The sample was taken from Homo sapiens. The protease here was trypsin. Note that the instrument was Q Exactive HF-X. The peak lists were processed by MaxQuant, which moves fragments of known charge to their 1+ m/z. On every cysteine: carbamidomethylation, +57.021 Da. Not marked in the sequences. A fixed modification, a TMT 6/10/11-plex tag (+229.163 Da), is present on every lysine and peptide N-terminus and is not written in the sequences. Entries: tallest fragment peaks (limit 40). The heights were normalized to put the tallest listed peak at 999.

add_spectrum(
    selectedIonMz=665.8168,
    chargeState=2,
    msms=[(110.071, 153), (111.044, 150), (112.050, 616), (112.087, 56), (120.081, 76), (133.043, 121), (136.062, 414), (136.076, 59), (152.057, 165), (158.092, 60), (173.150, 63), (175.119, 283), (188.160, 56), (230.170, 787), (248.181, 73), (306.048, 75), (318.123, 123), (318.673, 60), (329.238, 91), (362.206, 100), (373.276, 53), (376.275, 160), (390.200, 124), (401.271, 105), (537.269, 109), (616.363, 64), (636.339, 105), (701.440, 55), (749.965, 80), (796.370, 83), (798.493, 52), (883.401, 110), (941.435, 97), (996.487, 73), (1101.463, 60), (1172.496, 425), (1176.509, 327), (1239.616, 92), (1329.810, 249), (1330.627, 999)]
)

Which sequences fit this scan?
CFVCSLCR 0.99

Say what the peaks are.
112.087 (immonium R-NH3); 120.081 (immonium F); 133.043 (immonium C(cam)); 158.092 (y(1)-NH3); 175.119 (y(1)); 230.170 (cleaved tag); 318.123 (y(2)-NH3); 362.206 (a(1)); 390.200 (b(1)); 537.269 (b(2)); 636.339 (b(3)); 796.370 (b(4)); 883.401 (b(5)); 941.435 (y(7)); 996.487 (b(6)); 1330.627 (precursor)